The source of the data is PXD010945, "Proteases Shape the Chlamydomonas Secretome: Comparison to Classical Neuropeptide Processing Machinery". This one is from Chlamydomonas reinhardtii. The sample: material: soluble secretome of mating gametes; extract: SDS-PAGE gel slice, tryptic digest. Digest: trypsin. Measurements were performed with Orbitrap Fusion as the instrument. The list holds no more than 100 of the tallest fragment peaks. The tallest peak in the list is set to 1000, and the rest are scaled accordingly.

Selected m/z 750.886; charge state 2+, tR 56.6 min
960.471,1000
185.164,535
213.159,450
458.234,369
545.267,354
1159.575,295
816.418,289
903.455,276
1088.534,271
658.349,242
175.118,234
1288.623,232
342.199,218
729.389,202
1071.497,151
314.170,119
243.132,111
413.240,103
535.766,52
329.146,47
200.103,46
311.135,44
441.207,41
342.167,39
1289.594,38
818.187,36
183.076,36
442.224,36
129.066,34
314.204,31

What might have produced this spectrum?
VLEAQGSSALSPADR (99%)

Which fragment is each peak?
{"y1": 175.118, "a2": 185.164, "int AQ": 200.103, "b2": 213.159, "int LE": 243.132, "int EAQ-H2O": 311.135, "int LEA": 314.170, "a3": 314.204, "int EAQ": 329.146, "b3": 342.199, "b4": 413.240, "y4-NH3": 441.207, "y4": 458.234, "y11-H2O++": 535.766, "y5": 545.267, "y6": 658.349, "y7": 729.389, "y8": 816.418, "y9": 903.455, "y10": 960.471, "y11-NH3": 1071.497, "y11": 1088.534, "y12": 1159.575, "y13": 1288.623}

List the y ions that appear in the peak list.
y1, y4, y5, y6, y7, y8, y9, y10, y11, y12 and y13.

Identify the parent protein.
Uncharacterized protein (CHLRE_13g563150v5, A8HR93), residues 65 to 79.

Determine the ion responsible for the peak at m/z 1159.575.
The signal at m/z 1159.575 is annotated y12: the last 12 residues (AQGSSALSPADR), charge 1+.